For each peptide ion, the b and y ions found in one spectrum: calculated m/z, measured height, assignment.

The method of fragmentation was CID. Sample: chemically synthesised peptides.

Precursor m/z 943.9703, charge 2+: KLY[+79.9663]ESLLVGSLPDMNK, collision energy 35
392.196	8	y3+
431.210	2	y8++
485.216	4	b3+
507.223	2	y4+
537.287	3	y10++
585.794	1	b10++
604.276	51	y5+
614.259	5	b4+
637.345	2	y12++
642.336	1	b11++
701.291	4	b5+
717.360	17	y6+
748.376	2	b13++
804.392	12	y7+
813.896	9	b14++
814.375	21	b6+
823.381	3	y14++
861.413	100	y8+
870.918	33	b15++
879.923	23	y15++
927.459	46	b7+
960.482	28	y9+
1026.527	88	b8+
1073.566	23	y10+
1083.549	12	b9+
1170.581	10	b10+
1186.650	5	y11+
1273.682	11	y12+
1283.665	29	b11+
1402.725	3	y13+
1495.744	13	b13+
1626.785	3	b14+
1645.754	4	y14+
1740.828	3	b15+
1758.838	4	y15+

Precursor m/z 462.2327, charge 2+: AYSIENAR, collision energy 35
175.119	2	y1+
235.108	32	b2+
246.156	3	y2+
322.140	13	b3+
345.182	8	y6++
360.199	8	y3+
426.714	5	y7++
435.224	7	b4+
489.242	30	y4+
564.266	4	b5+
602.326	16	y5+
678.309	1	b6+
689.358	100	y6+

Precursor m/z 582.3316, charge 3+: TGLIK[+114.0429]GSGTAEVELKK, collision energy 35
272.160	21	b3+
275.208	1	y2+
308.705	2	y5++
373.226	2	y6++
385.245	7	b4+
386.222	2	b7++
388.292	4	y3+
408.745	5	y7++
459.269	3	y8++
465.256	2	b9++
487.779	6	y9++
500.775	2	b10++
517.334	9	y4+
531.295	5	y10++
559.806	65	y11++
565.296	10	b11++
614.830	5	b12++
616.403	12	y5+
627.382	16	b5+
679.352	4	b13++
680.875	69	y12++
684.404	2	b6+
735.894	1	b14++
737.417	100	y13++
745.445	11	y6+
771.436	4	b7+
793.959	28	y14++
799.941	20	b15++
816.483	12	y7+
822.470	13	y15++
828.457	2	b8+
917.530	1	y8+
929.505	2	b9+
974.552	3	y9+
1000.542	1	b10+
1118.605	2	y11+

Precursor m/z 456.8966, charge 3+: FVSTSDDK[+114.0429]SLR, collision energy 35
247.144	10	b2+
309.190	2	y4++
366.704	2	y5++
375.235	3	y3+
467.733	4	y7++
518.257	2	y8++
561.773	100	y9++
611.307	3	y10++
934.459	1	y7+

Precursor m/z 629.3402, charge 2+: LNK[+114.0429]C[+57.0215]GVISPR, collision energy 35
228.134	2	b2+
272.172	25	y2+
359.204	100	y3+
450.242	1	b7++
470.272	24	b3+
472.288	36	y4+
515.777	69	y8++
571.356	11	y5+
572.798	33	y9++
687.324	3	b5+
786.393	19	b6+
788.408	47	y7+
899.477	62	b7+
986.509	21	b8+
1030.546	11	y8+
1083.562	1	b9+

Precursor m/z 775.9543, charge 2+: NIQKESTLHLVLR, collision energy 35
228.134	2	b2+
288.203	9	y2+
350.685	1	b6++
356.193	10	b3+
375.753	1	y6++
387.271	12	y3+
457.751	1	b8++
469.793	1	y8++
484.288	4	b4+
500.355	22	y4+
526.280	2	b9++
534.314	3	y9++
582.822	2	b10++
598.362	21	y10++
613.330	20	b5+
632.356	2	b11++
637.414	43	y5+
662.391	31	y11++
688.898	2	b12++
700.362	12	b6+
718.933	18	y12++
750.498	22	y6+
801.410	2	b7+
851.546	20	y7+
914.494	7	b8+
938.578	79	y8+
1051.553	14	b9+
1067.621	100	y9+
1164.637	12	b10+
1195.716	48	y10+
1263.706	9	b11+
1323.774	19	y11+
1376.790	9	b12+

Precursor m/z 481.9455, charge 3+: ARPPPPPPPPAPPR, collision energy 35
175.119	2	y1+
185.116	2	y3++
211.629	6	b4++
228.146	3	b2+
260.156	21	b5++
269.161	1	y5++
308.682	37	b6++
317.687	12	y6++
325.198	4	b3+
357.208	100	b7++
366.214	28	y7++
369.224	3	y3+
405.735	76	b8++
414.740	33	y8++
422.251	3	b4+
440.262	3	y4+
454.261	27	b9++
463.266	32	y9++
511.793	1	y10++
519.304	5	b5+
537.314	26	y5+
538.306	10	b11++
586.832	1	b12++
608.846	12	y12++
616.357	18	b6+
634.367	51	y6+
635.359	19	b13++
686.896	2	y13++
713.409	11	b7+
731.420	36	y7+
810.462	3	b8+
828.473	10	y8+

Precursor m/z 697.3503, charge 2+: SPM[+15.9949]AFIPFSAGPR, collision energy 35
329.193	2	y3+
332.127	1	b3+
366.195	4	y7++
400.230	1	y4+
403.165	8	b4+
487.262	4	y5+
550.233	20	b5+
605.308	9	y11++
634.331	2	y6+
653.834	5	y12++
663.317	45	b6+
731.383	100	y7+
844.468	32	y8+
907.438	2	b8+
991.536	18	y9+
994.470	1	b9+
1062.573	10	y10+
1065.507	2	b10+
1209.609	2	y11+